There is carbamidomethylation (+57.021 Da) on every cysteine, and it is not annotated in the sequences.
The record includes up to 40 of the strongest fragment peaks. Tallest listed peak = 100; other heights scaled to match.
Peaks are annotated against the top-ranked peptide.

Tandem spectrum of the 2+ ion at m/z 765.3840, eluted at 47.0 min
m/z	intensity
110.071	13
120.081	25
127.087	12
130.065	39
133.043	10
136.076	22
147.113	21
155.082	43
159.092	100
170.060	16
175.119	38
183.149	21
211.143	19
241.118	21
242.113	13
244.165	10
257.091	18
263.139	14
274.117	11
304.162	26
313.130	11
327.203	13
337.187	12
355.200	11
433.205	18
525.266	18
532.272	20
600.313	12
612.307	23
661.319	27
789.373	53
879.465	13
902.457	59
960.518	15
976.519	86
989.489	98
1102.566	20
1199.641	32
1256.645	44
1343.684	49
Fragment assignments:
175.119 → y1
304.162 → y2
433.205 → y3
532.272 → y4
661.319 → y5
789.373 → y6
902.457 → y7
989.489 → y8
1102.566 → y9
1199.641 → y10
600.313 → y10++
1256.645 → y11
1343.684 → y12
274.117 → b2
313.130 → b3-H2O
127.087 → internal GP-CO
155.082 → internal GP
183.149 → internal PL-CO
211.143 → internal PL
242.113 → internal SGP
355.200 → internal SGPL
159.092 → immonium W
Proposed peptide: WSGPLSLQEVEER
Assignment confidence: 0.99
Molecular formula: C67H104N18O23; Precursor error: +0.8 ppm; Intensity explained: 65%; Observed mass: 1528.753 Da; Order taken from the database: none

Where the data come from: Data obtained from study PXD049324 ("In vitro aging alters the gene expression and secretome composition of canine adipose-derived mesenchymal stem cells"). Sample organism: Canis lupus familiaris. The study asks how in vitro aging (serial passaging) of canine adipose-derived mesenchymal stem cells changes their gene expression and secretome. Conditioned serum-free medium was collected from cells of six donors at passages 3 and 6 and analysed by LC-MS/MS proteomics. Sample details: strain: adipose-derived mesenchymal stem cells; material: secretome (conditioned culture medium); health: healthy donor; medium: serum-free DMEM low glucose, 48 h; extract: TCA/deoxycholate protein precipitation, trypsin digest. Proteins were proteolysed with trypsin. The measurements were made on Q Exactive Plus.